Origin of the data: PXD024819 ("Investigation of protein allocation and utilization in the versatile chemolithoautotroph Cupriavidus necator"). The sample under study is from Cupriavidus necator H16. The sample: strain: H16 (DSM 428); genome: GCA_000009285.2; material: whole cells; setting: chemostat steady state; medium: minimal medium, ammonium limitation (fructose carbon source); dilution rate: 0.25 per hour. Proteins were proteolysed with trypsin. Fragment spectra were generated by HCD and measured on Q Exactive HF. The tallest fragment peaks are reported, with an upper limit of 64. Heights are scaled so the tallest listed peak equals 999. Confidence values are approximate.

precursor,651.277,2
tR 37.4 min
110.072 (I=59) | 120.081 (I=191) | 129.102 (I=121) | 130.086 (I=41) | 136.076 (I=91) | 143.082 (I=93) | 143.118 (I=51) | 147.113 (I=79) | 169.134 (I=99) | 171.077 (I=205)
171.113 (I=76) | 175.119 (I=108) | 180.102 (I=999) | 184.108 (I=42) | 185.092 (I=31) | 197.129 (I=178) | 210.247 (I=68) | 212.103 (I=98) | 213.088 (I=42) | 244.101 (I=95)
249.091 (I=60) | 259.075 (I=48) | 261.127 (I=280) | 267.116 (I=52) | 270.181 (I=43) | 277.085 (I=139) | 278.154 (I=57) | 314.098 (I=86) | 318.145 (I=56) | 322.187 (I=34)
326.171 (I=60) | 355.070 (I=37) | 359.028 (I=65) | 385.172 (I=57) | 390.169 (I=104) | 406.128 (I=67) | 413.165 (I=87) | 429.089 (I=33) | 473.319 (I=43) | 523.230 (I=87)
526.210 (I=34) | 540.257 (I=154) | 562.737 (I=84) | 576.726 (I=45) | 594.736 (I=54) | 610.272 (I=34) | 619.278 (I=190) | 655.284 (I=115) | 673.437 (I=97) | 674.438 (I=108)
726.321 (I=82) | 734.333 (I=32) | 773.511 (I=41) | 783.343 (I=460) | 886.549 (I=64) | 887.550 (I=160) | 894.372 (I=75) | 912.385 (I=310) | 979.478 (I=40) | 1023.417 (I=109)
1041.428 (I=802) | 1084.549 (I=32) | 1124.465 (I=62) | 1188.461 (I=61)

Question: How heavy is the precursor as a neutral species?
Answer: 1300.539 Da [(m/z − 1.00728) × 2].

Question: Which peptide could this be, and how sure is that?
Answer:
1) IM(+15.99)EEGADW(+31.99)FR (probable, 90%)

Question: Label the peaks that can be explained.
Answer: {"175.12": "y1", "322.19": "y2", "540.26": "y3", "655.28": "y4", "726.32": "y5", "783.34": "y6", "912.39": "y7", "1041.43": "y8", "1188.46": "y9", "594.74": "y9²⁺", "261.13": "b2", "390.17": "b3", "523.23": "y3-NH3", "894.37": "y7-H2O", "1023.42": "y8-H2O", "1124.47": "y9-CH4SO", "562.74": "y9-CH4SO²⁺", "197.13": "b2-CH4SO", "326.17": "b3-CH4SO", "619.28": "p-CH4SO²⁺", "249.09": "internal M(+15.99)E-CO", "259.08": "internal M(+15.99)E-H2O", "277.09": "internal M(+15.99)E", "406.13": "internal M(+15.99)EE", "120.08": "Imm-F"}

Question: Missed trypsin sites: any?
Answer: There are none.

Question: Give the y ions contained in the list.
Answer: y1, y2, y3, y4, y5, y6, y7, y8 and y9.